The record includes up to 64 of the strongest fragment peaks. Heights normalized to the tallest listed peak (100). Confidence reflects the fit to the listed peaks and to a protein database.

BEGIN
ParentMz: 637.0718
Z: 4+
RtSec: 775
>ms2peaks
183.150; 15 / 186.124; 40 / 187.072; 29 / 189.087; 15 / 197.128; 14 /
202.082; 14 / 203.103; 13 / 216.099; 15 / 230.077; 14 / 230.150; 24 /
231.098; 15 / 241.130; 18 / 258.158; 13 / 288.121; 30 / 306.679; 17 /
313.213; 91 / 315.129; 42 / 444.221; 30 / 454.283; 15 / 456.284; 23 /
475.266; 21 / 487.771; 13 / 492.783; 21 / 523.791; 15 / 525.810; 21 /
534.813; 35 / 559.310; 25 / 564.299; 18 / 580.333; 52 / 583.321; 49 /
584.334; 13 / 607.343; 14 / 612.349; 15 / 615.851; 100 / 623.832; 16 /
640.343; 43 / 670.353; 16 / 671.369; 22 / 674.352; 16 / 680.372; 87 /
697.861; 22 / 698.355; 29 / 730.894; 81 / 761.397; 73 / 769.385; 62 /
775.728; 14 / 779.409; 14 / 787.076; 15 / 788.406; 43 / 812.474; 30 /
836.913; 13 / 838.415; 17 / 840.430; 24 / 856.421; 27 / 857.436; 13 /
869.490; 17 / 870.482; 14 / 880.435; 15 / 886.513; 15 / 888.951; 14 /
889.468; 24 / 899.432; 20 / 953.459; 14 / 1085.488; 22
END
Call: ADTRPVESNDTEAGKSSNRRIEI (prob. 99%)
Mods: none
Formula: C102H173N35O41
Calculated mass: 2544.2528 Da
Precursor mass error: +2.1 ppm
Matched intensity: 54%
Bond coverage: 12 of 22
Taxon: Nitrospira moscoviensis
Observed mass: 2544.258 Da
Peptide ends: one end was not made by the enzyme
Residues whose order the peaks leave open: A1-D2, P5-V6, G14-K15, S16-I23
Annotation:
y8^2 487.771
y10^2 580.333
y11^2 615.851
y12^2 680.372
y13^2 730.894
y14^2 788.406
y16^2 888.951
y17^2 953.459
y21^3 787.076
b2 187.072
b3 288.121
b4 444.221
b6 640.343
b7 769.385
b8 856.421
b10 1085.488
y7-H2O 869.490
y7-NH3 870.482
y11-NH3^2 607.343
y12-H2O^2 671.369
y14-H2O^2 779.409
y15-NH3^2 836.913
y16-NH3^2 880.435
b8-H2O 838.415
a6 612.349
internal-GK 186.124
internal-PV 197.128
internal-SN 202.082
internal-TE-CO 203.103
internal-ND 230.077
internal-TE 231.098
internal-TR 258.158

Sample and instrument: Sample origin: Nitrospira moscoviensis. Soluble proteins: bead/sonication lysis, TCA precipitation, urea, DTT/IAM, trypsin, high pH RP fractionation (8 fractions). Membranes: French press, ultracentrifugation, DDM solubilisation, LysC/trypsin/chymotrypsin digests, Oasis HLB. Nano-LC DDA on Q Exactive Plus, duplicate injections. Conditions of this sample: strain: M-1; genome: NZ_CP011801.1; material: cells; medium: NOB mineral salts medium with nitrite; setting: membrane bioreactor, steady state; extract: membrane protein fraction (DDM solubilised). Proteins were digested with chymotrypsin.